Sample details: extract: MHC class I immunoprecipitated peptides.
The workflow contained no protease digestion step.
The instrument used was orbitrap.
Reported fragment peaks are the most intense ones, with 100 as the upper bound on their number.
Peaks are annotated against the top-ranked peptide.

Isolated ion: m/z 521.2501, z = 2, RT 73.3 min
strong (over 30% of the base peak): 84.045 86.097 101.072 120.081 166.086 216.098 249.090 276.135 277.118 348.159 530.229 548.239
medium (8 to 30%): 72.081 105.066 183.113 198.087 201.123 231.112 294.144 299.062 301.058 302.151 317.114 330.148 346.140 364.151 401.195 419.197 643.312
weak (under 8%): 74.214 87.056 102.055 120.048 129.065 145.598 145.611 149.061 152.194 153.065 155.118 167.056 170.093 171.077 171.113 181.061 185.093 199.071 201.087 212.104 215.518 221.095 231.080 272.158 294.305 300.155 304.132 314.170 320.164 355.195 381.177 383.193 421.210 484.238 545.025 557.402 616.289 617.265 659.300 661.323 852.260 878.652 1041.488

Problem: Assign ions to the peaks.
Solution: 166.09 [y1] | 294.14 [y2] | 381.18 [y3] | 249.09 [b2] | 348.16 [b3] | 419.20 [b4] | 548.24 [b5] | 661.32 [b6] | 276.14 [y2-H2O] | 277.12 [y2-NH3] | 364.15 [y3-NH3] | 185.09 [b2-CH4SO] | 231.08 [b2-H2O] | 330.15 [b3-H2O] | 355.20 [b4-CH4SO] | 484.24 [b5-CH4SO] | 530.23 [b5-H2O] | 643.31 [b6-H2O] | 120.05 [a1] | 221.10 [a2] | 320.16 [a3] | 1041.49 [precursor] | 171.11 [int VA] | 183.11 [int TV-H2O] | 198.09 [int SQ-H2O] | 201.09 [int AE] | 201.12 [int TV] | 216.10 [int SQ] | 300.16 [int VAE] | 314.17 [int AEI] | 72.08 [V immonium] | 84.05 [E-H2O immonium] | 86.10 [L/I immonium] | 101.07 [Q immonium] | 102.06 [E immonium] | 120.08 [F immonium]

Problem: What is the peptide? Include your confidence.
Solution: {"M(ox)TVAEISQF": "99%"}

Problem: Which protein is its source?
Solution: ADP-ribosylation factor-like protein 5A (ARL5A, Q9Y689), residues 133 to 141.

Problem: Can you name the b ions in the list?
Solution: b2, b3, b4, b5 and b6.

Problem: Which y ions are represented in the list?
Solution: y1, y2 and y3.

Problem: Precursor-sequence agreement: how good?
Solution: Calc. m/z 521.2497, error +0.8 ppm.